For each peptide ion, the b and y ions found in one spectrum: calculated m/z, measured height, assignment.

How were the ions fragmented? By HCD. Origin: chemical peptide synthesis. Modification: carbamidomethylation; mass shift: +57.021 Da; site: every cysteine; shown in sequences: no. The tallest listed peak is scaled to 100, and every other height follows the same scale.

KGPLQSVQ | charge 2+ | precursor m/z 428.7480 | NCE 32
147.076   100 = y1 | 186.124   2 = b2 | 246.145   5 = y2 | 262.663   2 = b5++ |
283.176   2 = b3 | 396.261   6 = b4 | 524.319   10 = b5 | 611.351   25 = b6 |
710.420   21 = b7

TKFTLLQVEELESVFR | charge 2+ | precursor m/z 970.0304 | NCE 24
175.119   14 = y1 | 230.150   45 = b2 | 322.187   16 = y2 | 377.218   31 = b3 |
421.256   8 = y3 | 478.266   14 = b4 | 508.288   37 = y4 | 591.350   55 = b5 |
618.317   6 = y10++ | 637.330   22 = y5 | 704.434   65 = b6 | 750.414   20 = y6 |
832.493   35 = b7 | 855.459   14 = y14++ | 879.457   29 = y7 | 919.507   6 = y15++ |
931.561   47 = b8 | 1008.500   86 = y8 | 1060.604   18 = b9 | 1107.568   71 = y9 |
1189.646   12 = b10 | 1235.627   100 = y10 | 1302.730   12 = b11 | 1348.711   96 = y11 |
1431.773   14 = b12 | 1461.795   25 = y12 | 1562.842   29 = y13 | 1709.911   37 = y14

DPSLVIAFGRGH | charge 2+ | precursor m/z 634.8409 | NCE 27
156.077   5 = y1 | 213.087   5 = b2 | 300.119   18 = b3 | 369.199   2 = y3 |
413.203   28 = b4 | 426.221   20 = y4 | 428.743   3 = y8++ | 485.285   6 = y9++ |
512.271   57 = b5 | 528.801   7 = y10++ | 573.289   35 = y5 | 577.327   38 = y11++ |
625.356   20 = b6 | 644.326   71 = y6 | 696.393   12 = b7 | 757.410   100 = y7 |
843.461   4 = b8 | 856.479   70 = y8 | 969.563   9 = y9 | 1056.595   12 = y10 |
1113.605   5 = b11

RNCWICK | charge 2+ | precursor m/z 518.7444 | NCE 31
147.113   27 = y1 | 271.151   3 = b2 | 307.143   100 = y2 | 309.134   25 = b4++ |
365.676   3 = b5++ | 420.228   8 = y3 | 431.182   20 = b3 | 606.307   2 = y4 |
617.261   61 = b4 | 730.345   93 = b5 | 766.337   1 = y5 | 880.380   2 = y6 |
890.376   21 = b6